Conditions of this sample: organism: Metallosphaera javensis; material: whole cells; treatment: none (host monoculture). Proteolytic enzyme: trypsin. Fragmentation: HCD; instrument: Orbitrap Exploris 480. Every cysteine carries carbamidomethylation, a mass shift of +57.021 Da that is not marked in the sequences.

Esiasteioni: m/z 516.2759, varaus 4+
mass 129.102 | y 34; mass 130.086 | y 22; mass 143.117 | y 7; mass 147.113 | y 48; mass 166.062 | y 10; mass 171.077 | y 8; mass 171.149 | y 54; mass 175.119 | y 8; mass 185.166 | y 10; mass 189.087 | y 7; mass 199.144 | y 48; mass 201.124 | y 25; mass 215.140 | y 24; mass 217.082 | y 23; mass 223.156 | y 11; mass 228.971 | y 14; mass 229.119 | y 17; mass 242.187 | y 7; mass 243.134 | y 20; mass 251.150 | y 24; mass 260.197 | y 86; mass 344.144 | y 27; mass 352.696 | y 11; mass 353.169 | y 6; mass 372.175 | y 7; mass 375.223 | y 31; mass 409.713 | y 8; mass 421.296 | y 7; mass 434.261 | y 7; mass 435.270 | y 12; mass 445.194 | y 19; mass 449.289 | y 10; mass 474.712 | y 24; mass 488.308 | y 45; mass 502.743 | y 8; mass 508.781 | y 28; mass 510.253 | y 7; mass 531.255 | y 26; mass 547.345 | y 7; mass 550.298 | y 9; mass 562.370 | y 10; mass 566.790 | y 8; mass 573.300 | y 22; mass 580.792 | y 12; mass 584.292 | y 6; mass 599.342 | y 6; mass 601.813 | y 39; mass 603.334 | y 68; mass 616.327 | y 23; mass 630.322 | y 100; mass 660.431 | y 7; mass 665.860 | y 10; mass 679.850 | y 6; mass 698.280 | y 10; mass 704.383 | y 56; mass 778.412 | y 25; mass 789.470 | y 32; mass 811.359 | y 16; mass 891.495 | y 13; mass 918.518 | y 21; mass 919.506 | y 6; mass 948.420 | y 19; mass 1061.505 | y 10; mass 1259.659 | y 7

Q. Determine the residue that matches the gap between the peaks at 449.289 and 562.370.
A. The peaks are 113.081 apart, matching leucine or isoleucine (L/I) with residue mass 113.084.

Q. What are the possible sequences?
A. VIVHLTTHDEGGVTDLDLK, probability 0.98

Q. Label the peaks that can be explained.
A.
* 129.10 = y1-H2O
* 130.09 = y1-NH3
* 147.11 = y1
* 185.17 = a2
* 189.09 = internal-TD-CO
* 201.12 = internal-VT
* 215.14 = internal-LT
* 217.08 = internal-TD
* 223.16 = internal-HL-CO
* 229.12 = internal-DL
* 242.19 = y2-H2O
* 251.15 = internal-HL
* 260.20 = y2
* 344.14 = internal-DLD
* 352.70 = y6++
* 375.22 = y3
* 421.30 = a4
* 445.19 = internal-TDLD
* 449.29 = b4
* 488.31 = y4
* 508.78 = b9++
* 562.37 = b5
* 573.30 = b10++
* 584.29 = y16+++
* 601.81 = b11++
* 603.33 = y5
* 630.32 = b12++
* 679.85 = b13++
* 704.38 = y6

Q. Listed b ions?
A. b4, b5, b9, b10, b11, b12 and b13.

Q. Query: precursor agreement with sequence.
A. Computed m/z 516.2758, giving +0.1 ppm error.

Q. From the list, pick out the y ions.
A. y1, y2, y3, y4, y5, y6 and y16.

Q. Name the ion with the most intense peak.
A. Ion b12++ is the peak at m/z 630.322: the first 12 residues (VIVHLTTHDEGG), charge 2+.